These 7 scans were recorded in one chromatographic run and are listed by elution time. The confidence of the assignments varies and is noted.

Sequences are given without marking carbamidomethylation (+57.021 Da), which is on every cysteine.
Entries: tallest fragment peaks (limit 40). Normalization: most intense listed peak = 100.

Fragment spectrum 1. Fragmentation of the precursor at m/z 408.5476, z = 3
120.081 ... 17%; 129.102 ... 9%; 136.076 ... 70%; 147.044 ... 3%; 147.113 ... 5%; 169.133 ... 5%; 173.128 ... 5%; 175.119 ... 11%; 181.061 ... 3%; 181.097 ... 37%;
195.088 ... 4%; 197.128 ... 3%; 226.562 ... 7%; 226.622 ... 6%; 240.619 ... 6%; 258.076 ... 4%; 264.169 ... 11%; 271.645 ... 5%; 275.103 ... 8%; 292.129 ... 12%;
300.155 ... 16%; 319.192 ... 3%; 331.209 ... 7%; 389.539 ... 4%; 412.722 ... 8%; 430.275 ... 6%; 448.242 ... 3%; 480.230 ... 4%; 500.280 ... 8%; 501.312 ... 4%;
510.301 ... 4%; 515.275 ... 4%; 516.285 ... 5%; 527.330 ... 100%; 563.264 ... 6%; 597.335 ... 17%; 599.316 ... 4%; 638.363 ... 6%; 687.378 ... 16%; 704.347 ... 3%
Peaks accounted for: 500.280 is y4, 597.335 is y5 +P, 515.275 is y8++ +REF, 389.539 is y9+++ +H, 195.088 is b2 +GH, 480.230 is b4 +RE, 240.619 is b4++, 120.081 is immonium F
Top hit: GHREFPIRPD (prob. 0.75)

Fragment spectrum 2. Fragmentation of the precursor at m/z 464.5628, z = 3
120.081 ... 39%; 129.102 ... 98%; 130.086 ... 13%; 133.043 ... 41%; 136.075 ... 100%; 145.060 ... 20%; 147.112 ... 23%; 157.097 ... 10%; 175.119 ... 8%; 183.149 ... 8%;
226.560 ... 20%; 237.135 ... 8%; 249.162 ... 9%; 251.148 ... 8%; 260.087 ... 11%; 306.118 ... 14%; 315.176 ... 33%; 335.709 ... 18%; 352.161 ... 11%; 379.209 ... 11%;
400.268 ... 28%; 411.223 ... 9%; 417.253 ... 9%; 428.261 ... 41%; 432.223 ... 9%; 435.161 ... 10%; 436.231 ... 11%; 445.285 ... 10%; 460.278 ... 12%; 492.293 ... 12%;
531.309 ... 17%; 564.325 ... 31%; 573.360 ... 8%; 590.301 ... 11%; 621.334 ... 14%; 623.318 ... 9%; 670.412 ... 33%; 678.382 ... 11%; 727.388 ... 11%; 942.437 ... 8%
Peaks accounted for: 432.223 is y3 +HIY, 315.176 is b3 +RAS, 428.261 is b4 +I, 942.437 is b9-H2O, 400.268 is a4, 352.161 is DVH internal, 133.043 is immonium C(cam), 136.075 is immonium Y
Top hit: RASICGTDVHIY (prob. 0.50)

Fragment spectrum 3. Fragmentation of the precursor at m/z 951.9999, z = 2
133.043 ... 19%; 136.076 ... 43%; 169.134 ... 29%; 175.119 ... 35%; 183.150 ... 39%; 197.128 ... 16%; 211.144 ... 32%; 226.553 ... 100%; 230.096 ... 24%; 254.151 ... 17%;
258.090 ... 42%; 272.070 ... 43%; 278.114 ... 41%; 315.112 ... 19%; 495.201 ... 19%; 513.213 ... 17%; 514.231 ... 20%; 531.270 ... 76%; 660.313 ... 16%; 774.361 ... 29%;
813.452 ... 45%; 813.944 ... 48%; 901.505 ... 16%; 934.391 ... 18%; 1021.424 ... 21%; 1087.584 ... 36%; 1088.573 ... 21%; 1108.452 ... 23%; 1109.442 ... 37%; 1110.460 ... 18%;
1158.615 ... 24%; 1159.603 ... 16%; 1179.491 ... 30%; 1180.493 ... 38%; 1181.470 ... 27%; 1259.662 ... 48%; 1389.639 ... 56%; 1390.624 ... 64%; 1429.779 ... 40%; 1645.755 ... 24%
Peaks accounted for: 901.505 is y8, 1087.584 is y10 +GE, 1158.615 is y11 +A, 1259.662 is y12 +T, 1429.779 is y14 +GL, 813.452 is y16++ +PV, 278.114 is b2 +YN, 514.231 is b5-NH3, 254.151 is PVG internal, 136.076 is immonium Y
Top hit: YNPVGLTAGEAEQLKGQK (prob. 0.90)

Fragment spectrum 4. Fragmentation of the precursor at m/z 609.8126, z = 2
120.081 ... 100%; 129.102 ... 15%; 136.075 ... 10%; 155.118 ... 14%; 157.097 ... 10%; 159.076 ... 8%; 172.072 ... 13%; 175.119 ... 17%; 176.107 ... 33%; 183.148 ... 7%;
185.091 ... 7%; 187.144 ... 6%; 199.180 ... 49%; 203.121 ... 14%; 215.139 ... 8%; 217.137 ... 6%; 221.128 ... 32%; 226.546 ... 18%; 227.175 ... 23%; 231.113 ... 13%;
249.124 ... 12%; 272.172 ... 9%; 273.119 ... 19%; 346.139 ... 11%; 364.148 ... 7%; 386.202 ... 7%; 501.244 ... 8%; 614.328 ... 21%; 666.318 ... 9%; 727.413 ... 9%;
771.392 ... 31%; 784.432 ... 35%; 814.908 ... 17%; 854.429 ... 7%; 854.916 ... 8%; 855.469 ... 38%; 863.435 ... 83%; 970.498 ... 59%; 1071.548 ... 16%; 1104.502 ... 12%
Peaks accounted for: 175.119 is y1 +R, 501.244 is y3 +YY, 614.328 is y4 +L, 727.413 is y5 +L, 784.432 is y6 +G, 855.469 is y7 +A, 970.498 is y8 +D, 1071.548 is y9 +T, 249.124 is b2 +FT, 364.148 is b3 +D, 231.113 is b2-H2O, 346.139 is b3-H2O, 863.435 is b8-H2O, 221.128 is a2, 199.180 is LL-CO internal, 227.175 is LL internal, 120.081 is immonium F, 136.075 is immonium Y
Top hit: FTDAGLLYYR (prob. 0.99)

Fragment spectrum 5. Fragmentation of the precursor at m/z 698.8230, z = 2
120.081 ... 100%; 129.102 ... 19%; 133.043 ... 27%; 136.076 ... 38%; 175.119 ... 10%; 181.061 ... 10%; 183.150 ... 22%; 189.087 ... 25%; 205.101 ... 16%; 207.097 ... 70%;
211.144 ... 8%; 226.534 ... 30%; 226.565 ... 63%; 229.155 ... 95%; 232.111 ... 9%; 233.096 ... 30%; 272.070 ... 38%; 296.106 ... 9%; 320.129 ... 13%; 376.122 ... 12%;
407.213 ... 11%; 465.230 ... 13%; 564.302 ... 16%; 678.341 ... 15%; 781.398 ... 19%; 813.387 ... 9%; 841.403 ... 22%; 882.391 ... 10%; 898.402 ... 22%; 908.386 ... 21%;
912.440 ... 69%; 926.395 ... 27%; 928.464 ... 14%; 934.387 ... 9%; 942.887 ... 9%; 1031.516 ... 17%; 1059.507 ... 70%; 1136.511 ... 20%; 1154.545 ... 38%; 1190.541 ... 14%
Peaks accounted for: 207.097 is y2 +TS, 465.230 is b4, 564.302 is b5 +V, 678.341 is b6 +N, 841.403 is b7 +Y, 912.440 is b8 +A, 1059.507 is b9 +F, 1190.541 is b10 +M, 189.087 is y2-H2O, 320.129 is y3-H2O, 1031.516 is a9, 205.101 is MT-CO internal, 233.096 is MT internal, 120.081 is immonium F, 136.076 is immonium Y
Top hit: MPVHVNYAFMTS (prob. 0.99)

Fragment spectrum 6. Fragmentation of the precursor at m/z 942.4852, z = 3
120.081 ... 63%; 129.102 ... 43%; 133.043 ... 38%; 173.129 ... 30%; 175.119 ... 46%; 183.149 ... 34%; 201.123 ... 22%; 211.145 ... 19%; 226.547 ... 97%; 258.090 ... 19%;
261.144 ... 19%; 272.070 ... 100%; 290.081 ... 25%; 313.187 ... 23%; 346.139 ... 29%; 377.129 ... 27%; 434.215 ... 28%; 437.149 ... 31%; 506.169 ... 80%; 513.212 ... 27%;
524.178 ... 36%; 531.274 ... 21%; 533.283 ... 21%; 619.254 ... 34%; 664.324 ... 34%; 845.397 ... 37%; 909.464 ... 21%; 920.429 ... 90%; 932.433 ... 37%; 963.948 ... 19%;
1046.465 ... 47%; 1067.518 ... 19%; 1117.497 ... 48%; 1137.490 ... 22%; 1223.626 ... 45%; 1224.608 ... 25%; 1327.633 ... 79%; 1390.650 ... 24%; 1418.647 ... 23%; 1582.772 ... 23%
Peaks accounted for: 261.144 is y2 +LE, 1390.650 is y13, 201.123 is b2 +SI, 1223.626 is b12, 173.129 is a2
Top hit: SINPSKPDEVVGIVSSANEELAEKALE (prob. 0.60)

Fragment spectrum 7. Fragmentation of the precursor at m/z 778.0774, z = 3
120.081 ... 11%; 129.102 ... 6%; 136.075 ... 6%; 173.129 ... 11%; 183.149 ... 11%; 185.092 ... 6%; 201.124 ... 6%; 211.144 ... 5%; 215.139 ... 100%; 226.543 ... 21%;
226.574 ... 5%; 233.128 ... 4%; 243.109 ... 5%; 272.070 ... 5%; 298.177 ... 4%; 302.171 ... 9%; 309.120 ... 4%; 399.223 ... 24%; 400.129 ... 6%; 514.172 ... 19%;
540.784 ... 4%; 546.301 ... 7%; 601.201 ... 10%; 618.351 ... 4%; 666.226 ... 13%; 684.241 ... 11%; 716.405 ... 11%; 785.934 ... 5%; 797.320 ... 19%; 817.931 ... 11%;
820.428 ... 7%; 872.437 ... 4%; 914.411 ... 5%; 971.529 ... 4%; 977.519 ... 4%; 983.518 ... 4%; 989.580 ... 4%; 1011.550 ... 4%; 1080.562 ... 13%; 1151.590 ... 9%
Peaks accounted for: 983.518 is y9, 1080.562 is y10 +P, 540.784 is y10++, 820.428 is b8, 129.102 is y1-H2O, 201.124 is y2-NH3, 136.075 is immonium Y
Top hit: IGSYNLTAIGM[Oxidation]IPYTEITSAAK selected as M+2 (prob. 0.60)

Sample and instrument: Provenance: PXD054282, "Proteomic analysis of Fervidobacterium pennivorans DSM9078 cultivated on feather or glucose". Species of origin: Fervidobacterium pennivorans DSM 9078. Proteins were subjected to digestion with trypsin. The spectra were recorded on Orbitrap Exploris 480.